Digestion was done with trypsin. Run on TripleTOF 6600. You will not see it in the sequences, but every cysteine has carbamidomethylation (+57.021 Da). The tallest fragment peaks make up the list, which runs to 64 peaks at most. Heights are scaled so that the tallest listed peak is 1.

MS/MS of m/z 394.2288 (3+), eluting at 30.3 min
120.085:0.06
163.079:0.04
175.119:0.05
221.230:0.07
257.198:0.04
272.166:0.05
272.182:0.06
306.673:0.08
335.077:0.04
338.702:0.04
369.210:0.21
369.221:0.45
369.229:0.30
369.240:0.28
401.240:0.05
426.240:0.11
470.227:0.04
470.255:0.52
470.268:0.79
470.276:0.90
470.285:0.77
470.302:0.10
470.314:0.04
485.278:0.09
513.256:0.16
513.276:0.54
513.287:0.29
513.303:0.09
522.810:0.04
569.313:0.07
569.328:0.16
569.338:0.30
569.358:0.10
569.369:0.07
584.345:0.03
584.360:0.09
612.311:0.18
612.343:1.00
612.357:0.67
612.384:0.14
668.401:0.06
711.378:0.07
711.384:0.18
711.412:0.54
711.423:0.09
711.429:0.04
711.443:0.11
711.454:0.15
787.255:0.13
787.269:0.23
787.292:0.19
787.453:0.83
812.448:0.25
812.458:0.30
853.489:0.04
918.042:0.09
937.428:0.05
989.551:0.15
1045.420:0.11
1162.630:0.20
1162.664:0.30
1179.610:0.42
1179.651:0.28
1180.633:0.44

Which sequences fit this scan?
{"DRLQVVTPPR": "very likely"}

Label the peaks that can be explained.
y1 = 175.119, b5^2+ = 306.673, y3 = 369.221, y4 = 470.276, a4 = 485.278, b4 = 513.276, y5 = 569.338, a5 = 584.345, b5 = 612.343, y6 = 668.401, b6 = 711.412, b7 = 812.458, b9-NH3 = 989.551

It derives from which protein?
Legumin A (LEGA, P09802), residues 290 to 299 (other genes whose proteins hold it: 1).

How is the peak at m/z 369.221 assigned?
That's y3 at m/z 369.221, in other words the last 3 residues (PPR), charge 1+.